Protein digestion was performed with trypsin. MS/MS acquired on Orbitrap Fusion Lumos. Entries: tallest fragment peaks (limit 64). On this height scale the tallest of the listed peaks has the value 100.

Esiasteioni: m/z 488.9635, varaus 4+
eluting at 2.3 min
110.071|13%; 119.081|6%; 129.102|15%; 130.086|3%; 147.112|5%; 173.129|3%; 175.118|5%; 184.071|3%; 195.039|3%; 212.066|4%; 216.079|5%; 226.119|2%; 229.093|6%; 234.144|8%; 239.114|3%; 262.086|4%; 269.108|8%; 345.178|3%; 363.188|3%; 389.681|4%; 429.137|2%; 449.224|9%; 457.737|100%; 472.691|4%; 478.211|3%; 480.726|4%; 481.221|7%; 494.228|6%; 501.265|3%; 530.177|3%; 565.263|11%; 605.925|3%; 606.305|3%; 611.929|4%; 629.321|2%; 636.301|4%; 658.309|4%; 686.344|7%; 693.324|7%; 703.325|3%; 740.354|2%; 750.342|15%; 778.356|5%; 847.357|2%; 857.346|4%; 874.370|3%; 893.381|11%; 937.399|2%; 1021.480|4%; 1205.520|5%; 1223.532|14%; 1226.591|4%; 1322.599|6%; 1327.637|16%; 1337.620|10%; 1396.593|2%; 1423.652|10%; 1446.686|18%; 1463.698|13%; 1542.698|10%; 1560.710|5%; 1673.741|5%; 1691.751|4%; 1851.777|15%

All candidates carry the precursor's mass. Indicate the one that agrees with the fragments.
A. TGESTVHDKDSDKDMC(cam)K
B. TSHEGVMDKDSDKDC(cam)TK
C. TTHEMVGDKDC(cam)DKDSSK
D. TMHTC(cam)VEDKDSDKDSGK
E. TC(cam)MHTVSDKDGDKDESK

The answer is TC(cam)MHTVSDKDGDKDESK, option E.

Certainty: almost certain
Ion assignments:
110.071,immonium H
129.102,y1-H2O
130.086,y1-NH3
147.112,y1
234.144,y2
262.086,b2
345.178,y3-H2O
363.188,y3
389.681,y7++
429.137,int. C(cam)MH
478.211,y4
530.177,b4
606.305,y5
703.325,y6-H2O
778.356,y7
893.381,y8
1021.480,y9
1205.520,y11-H2O
1223.532,y11
1322.599,y12
1423.652,y13
1542.698,y14-H2O
1560.710,y14
1673.741,y15-H2O
1691.751,y15
1851.777,y16